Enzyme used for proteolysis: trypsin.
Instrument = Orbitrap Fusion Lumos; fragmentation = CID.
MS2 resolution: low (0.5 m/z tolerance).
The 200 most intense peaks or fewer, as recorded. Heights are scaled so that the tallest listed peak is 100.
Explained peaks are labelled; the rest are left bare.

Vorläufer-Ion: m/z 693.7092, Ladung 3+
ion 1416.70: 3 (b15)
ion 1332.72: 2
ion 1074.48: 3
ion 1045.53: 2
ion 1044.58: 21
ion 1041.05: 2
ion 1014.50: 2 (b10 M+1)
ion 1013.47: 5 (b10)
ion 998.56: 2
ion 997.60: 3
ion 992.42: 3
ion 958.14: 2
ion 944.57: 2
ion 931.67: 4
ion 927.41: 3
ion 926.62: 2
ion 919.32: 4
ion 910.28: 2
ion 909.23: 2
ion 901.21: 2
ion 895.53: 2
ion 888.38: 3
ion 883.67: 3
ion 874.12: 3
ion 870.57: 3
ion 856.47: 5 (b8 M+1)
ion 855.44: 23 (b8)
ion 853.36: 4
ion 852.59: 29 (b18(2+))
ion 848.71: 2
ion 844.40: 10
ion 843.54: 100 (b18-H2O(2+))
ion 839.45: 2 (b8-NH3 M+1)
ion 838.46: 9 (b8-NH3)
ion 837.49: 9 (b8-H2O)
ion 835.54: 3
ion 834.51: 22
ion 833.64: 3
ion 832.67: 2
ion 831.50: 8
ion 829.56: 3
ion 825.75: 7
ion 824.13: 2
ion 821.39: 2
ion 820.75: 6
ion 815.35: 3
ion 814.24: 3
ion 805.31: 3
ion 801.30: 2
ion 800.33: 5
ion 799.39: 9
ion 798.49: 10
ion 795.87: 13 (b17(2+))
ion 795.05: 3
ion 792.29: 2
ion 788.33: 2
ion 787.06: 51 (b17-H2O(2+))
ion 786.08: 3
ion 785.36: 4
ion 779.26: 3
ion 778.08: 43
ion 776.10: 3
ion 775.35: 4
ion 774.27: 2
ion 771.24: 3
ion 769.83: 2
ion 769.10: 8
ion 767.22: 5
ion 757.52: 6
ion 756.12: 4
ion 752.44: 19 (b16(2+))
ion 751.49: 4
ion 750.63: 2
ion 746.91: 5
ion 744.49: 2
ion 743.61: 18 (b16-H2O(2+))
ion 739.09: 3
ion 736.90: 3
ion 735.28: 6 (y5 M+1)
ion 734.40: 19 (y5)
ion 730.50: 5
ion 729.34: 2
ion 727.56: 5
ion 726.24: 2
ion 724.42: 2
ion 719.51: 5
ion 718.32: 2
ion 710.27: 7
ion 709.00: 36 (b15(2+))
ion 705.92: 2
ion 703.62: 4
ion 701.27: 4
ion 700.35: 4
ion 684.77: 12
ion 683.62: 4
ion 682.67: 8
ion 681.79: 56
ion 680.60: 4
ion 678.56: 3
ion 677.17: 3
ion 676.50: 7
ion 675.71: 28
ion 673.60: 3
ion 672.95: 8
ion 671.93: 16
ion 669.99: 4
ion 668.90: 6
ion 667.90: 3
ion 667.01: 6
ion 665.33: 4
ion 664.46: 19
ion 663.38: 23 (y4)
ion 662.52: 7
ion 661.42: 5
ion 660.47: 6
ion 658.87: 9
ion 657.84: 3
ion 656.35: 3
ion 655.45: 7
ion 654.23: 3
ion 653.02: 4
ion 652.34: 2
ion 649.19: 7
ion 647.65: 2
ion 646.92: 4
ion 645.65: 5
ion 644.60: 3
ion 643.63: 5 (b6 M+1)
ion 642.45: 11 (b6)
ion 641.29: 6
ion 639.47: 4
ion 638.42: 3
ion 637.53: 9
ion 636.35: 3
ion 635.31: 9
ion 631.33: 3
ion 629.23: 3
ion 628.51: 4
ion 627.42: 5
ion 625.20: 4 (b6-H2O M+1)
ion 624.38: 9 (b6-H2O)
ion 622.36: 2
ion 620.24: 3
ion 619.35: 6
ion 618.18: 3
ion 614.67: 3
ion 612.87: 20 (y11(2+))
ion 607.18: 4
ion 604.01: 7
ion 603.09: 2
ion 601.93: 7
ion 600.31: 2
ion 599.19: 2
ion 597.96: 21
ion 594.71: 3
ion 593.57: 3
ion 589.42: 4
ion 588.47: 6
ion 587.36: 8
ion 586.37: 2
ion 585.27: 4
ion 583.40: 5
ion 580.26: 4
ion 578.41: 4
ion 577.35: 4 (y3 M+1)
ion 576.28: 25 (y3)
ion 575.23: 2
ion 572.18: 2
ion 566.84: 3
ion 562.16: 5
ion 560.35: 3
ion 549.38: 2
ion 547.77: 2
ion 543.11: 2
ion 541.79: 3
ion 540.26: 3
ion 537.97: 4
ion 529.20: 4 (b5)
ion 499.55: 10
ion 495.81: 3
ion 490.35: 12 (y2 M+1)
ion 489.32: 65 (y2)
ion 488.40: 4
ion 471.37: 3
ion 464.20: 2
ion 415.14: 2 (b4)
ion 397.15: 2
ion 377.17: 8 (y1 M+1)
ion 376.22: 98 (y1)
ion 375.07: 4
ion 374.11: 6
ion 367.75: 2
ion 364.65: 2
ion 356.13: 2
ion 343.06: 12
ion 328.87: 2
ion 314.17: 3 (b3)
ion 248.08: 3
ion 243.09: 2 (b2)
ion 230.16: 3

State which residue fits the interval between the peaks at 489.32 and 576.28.
Delta = 86.96; match: serine (S) (residue mass 87.03).

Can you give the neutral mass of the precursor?
The value is 2078.106 Da, the product of (m/z − 1.00728) and 3.

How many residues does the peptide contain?
It contains 19 residues.

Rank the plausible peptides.
ELATNLNVGTSSSAASSLK[TMT6plex]
Match probability: 99%

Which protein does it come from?
AT-rich interactive domain-containing protein 1A (ARID1A, O14497), residues 1075 to 1093 (not unique: other genes encoding it, 1).

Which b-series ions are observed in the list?
b2, b3, b4, b5, b6, b8, b10, b15, b16, b17 and b18.